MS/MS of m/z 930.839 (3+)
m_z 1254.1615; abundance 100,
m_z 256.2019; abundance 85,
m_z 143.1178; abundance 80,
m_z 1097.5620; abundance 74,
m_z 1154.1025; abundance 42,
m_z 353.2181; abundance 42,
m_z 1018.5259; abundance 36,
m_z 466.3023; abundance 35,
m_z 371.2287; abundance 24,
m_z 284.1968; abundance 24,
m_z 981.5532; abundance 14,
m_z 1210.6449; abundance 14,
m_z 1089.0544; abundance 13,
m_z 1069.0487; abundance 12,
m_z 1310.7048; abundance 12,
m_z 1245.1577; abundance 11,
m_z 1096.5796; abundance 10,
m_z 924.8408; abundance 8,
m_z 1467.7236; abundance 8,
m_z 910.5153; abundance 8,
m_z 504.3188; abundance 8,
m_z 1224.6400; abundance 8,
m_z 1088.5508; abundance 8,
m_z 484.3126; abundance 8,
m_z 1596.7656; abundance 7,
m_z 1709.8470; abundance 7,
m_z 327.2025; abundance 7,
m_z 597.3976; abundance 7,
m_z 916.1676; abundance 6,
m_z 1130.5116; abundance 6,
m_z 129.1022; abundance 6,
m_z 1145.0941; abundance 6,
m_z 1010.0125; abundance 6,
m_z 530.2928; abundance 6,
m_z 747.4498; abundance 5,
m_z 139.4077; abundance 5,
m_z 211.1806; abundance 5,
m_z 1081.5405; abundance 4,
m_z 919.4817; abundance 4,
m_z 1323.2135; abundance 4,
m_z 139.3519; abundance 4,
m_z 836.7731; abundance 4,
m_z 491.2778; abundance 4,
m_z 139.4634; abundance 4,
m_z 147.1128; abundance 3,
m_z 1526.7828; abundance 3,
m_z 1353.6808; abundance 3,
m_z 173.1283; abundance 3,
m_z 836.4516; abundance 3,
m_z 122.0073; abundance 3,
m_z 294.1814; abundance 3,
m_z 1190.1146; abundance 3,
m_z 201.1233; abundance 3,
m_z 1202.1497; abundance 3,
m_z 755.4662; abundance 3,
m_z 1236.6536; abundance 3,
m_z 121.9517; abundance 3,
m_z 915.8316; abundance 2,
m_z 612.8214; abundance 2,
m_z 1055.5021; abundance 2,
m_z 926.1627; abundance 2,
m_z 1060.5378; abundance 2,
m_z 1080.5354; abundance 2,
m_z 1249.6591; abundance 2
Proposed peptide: [+57.0215]-IISILGTPTKLENEQDAYSRPLFK
Match confidence: fairly high
PTMs: carbamidomethylation on the N-terminus
Molecular formula: C126H204N32O39
Theoretical neutral mass: 2789.4963 Da
Explained intensity: 91%
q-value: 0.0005
Protein match: Condensin complex subunit 1 (dpy-28, Q9U2M1)
Observed mass: 2789.495 Da
Fragment annotation:
147.1128,y(1)
294.1814,y(2)
504.3188,y(4)
747.4498,y(6)
910.5153,y(7)
981.5532,y(8)
491.2778,y(8)²⁺
1096.5796,y(9)
1224.6400,y(10)
612.8214,y(10)²⁺
1353.6808,y(11)
1467.7236,y(12)
1596.7656,y(13)
1709.8470,y(14)
919.4817,y(15)²⁺
1018.5259,y(17)²⁺
1069.0487,y(18)²⁺
1097.5620,y(19)²⁺
1154.1025,y(20)²⁺
1210.6449,y(21)²⁺
1254.1615,y(22)²⁺
1310.7048,y(23)²⁺
284.1968,b(2)
371.2287,b(3)
484.3126,b(4)
597.3976,b(5)
755.4662,b(7)
129.1022,y(1)-H2O
1010.0125,y(17)-NH3²⁺
1060.5378,y(18)-NH3²⁺
1088.5508,y(19)-H2O²⁺
1089.0544,y(19)-NH3²⁺
1145.0941,y(20)-H2O²⁺
1245.1577,y(22)-H2O²⁺
353.2181,b(3)-H2O
466.3023,b(4)-H2O
143.1178,a(1)
256.2019,a(2)
924.8408,p-H2O³⁺
173.1283,internal IS-CO
201.1233,internal IS
327.2025,internal PTK

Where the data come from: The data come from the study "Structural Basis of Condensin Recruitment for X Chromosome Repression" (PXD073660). Species sampled: Caenorhabditis elegans. Recombinant proteins cross-linked with 0.5 mM BS3, cross-linked bands excised from SDS-PAGE, in-gel trypsin digest; Vanquish Neo with 50 cm µPAC Neo column, 60 min gradient; Orbitrap Ascend DDA, stepped HCD. The protease used was trypsin. Instrument used: Orbitrap Ascend.